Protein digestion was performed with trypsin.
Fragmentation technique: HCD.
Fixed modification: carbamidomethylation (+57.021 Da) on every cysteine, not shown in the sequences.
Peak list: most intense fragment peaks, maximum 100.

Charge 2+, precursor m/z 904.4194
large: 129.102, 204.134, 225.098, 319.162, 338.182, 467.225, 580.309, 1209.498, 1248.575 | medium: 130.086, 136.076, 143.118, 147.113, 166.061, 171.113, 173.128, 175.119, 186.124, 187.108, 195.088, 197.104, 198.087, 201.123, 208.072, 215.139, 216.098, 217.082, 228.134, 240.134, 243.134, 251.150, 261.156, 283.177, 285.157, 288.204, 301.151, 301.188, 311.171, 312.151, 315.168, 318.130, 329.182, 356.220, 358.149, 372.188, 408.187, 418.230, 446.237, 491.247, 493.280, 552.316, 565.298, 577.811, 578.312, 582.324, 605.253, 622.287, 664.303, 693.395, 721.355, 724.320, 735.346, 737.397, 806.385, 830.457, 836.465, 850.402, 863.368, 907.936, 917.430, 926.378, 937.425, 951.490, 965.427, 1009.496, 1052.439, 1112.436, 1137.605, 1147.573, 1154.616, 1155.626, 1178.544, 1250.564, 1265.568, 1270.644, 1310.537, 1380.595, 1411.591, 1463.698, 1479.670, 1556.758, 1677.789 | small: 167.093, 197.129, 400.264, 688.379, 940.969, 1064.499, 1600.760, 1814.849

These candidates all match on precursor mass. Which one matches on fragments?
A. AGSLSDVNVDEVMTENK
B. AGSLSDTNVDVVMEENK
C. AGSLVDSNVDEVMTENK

C - AGSLVDSNVDEVMTENK. Ion types: b and y; matched: 12 for A, 5 for B and 14 for C.

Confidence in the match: highly likely
Ions assigned:
147.113  y1
261.156  y2
491.247  y4
622.287  y5
721.355  y6
850.402  y7
965.427  y8
1064.499  y9
1178.544  y10
1265.568  y11
1380.595  y12
1479.670  y13
216.098  b3
329.182  b4
129.102  y1-H2O
130.086  y1-NH3
372.188  y3-H2O
198.087  b3-H2O
311.171  b4-H2O
301.188  a4